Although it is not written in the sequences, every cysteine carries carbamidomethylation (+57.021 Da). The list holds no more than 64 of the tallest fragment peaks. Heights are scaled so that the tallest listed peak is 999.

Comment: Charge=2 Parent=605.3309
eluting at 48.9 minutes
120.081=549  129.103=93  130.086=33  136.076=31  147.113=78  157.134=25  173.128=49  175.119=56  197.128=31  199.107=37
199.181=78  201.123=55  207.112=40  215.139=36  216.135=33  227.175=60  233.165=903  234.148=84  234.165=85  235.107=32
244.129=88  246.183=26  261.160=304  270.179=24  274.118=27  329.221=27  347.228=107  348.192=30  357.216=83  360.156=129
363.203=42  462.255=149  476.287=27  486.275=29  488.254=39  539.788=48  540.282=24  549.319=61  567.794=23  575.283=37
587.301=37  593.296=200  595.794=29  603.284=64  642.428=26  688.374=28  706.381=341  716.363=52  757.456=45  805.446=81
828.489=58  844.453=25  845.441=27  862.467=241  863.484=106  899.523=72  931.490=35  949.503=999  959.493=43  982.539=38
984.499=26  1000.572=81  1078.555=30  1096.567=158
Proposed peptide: LFSGVLMDLSK, firm
Molecular formula: C55H92N12O16S | Calculated mass: 1208.6475 Da | Mass error: -0.2 ppm | Intensity explained: 81% | Bond coverage: 10 of 10 | Observed mass: 1208.647 Da | Order not shown by the fragments: none
Marked peaks: 949.503 is y9, 233.165 is a2, 120.081 is F immonium, 706.381 is y6, 261.160 is b2, 862.467 is y8, 593.296 is y5, 1096.567 is y10, 462.255 is y4, 360.156 is LMD internal, 347.228 is y3, 129.103 is y1-H2O, 244.129 is SGV internal, 234.165 is a2 13C, 234.148 is y2, 357.216 is SGVL internal, 805.446 is y7, 147.113 is y1, 201.123 is LS internal, 173.128 is LS-CO internal, 539.788 is y10-H2O++, 207.112 is FS-CO internal, 575.283 is y5-H2O, 931.490 is y9-H2O, 216.135 is y2-H2O, 130.086 is y1-NH3, 235.107 is FS internal, 348.192 is b3, 1078.555 is y10-H2O, 486.275 is b5-H2O, 688.374 is y6-H2O, 329.221 is y3-H2O, 845.441 is y8-NH3, 844.453 is y8-H2O, 270.179 is GVL internal, 540.282 is y10-NH3++
Another precursor seems to contribute: LPTAADLLQIR [z=2] - 175.119 is y1, 642.428 is y5, 757.456 is y6, 828.489 is y7, 1000.572 is y9

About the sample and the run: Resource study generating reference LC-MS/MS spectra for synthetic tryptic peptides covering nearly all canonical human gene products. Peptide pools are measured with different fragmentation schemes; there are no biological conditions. The peptide ions were fragmented by HCD. Source: synthetic peptides.